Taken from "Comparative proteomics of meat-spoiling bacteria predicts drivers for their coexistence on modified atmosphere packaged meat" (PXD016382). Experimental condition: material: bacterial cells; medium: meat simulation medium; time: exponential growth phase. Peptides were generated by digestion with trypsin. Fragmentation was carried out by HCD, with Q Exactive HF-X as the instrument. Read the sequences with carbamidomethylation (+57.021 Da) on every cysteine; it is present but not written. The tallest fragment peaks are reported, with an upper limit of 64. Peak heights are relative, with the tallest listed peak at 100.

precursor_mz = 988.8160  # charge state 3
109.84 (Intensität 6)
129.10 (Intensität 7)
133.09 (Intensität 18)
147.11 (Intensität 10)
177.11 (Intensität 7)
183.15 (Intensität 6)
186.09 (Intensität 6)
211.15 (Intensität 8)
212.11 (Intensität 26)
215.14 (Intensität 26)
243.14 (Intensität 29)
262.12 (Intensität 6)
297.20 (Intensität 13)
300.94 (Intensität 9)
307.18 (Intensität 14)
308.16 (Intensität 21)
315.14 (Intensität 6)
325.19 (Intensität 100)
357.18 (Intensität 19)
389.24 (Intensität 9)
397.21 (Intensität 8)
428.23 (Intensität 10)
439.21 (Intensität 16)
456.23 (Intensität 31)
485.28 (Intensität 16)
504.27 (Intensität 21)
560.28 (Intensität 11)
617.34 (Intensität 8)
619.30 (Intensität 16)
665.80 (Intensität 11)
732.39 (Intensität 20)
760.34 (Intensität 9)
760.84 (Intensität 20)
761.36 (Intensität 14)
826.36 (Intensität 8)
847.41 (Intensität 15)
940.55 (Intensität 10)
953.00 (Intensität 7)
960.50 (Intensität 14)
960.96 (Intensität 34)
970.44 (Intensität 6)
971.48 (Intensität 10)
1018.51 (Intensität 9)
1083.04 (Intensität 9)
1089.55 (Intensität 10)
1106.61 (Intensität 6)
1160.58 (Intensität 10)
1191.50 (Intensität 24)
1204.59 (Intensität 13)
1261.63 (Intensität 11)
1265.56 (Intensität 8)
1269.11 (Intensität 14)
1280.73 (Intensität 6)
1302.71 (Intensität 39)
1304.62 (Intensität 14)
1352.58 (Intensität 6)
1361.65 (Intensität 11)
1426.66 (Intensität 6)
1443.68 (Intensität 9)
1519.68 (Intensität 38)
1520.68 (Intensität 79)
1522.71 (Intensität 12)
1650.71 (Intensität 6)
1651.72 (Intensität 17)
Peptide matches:
- IENAENEEMNRLPYTAEIDLN[Deamidated]DLEK (secure)
PTMs: deamidation on N21 | Elemental formula: C125H198N32O49S | Monoisotopic mass: 2963.3706 Da | Mass error: +18.7 ppm | Cleavages seen: 19 of 24 | Source protein: Glutamine--fructose-6-phosphate aminotransferase [isomerizing] (glmS, A0A5F0MH84) | Location: 222-246 | Precursor neutral mass: 2963.426 Da
Explained peaks:
  129.10 y1-H2O
  147.11 y1
  215.14 a2
  243.14 b2
  315.14 internal ENA
  357.18 b3
  389.24 y3
  504.27 y4
  619.30 y5
  665.80 b11^2+
  732.39 y6
  847.41 y7
  953.00 y16^2+
  960.50 y8
  1018.51 y17^2+
  1083.04 y18^2+
  1089.55 y9
  1160.58 y10
  1204.59 y20^2+
  1261.63 y11
  1269.11 y21^2+
  1304.62 y22^2+
  1361.65 y23^2+
  1426.66 b12-NH3
  1443.68 b12
  1522.71 b13-H2O